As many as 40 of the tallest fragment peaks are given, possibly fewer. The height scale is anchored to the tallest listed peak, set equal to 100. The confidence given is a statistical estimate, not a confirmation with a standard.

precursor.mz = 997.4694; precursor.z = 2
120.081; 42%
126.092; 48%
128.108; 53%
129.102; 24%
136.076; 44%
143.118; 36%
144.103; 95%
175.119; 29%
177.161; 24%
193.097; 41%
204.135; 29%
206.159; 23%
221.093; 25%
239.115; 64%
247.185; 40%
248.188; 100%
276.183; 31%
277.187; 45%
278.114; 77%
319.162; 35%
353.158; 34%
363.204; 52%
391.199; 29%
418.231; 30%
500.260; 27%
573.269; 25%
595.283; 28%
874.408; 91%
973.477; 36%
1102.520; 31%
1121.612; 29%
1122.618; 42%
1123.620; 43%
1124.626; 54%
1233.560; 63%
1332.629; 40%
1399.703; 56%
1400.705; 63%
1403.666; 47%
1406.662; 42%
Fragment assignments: {"175.119": "y1", "874.408": "y7", "973.477": "y8", "1102.520": "y9", "1233.560": "y10", "1332.629": "y11", "1403.666": "b13", "573.269": "b6-H2O", "120.081": "imm. F"}
Ranked matches:
1. GAEFSVAVMEVPWEEASR (confidence 90%)
Formula: C88H132N22O29S; Calculated mass: 1992.9251 Da; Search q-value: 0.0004; Order not shown by the fragments: G1-A7, P12-W13, E14-S17

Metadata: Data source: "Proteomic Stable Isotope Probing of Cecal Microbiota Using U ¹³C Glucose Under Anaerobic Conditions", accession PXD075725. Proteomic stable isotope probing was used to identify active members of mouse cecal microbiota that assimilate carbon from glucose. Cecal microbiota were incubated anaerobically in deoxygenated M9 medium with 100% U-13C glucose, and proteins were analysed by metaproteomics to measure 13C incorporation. The proteins were cleaved with trypsin. The mass spectrometer used was Orbitrap Fusion Lumos, with HCD as the fragmentation method.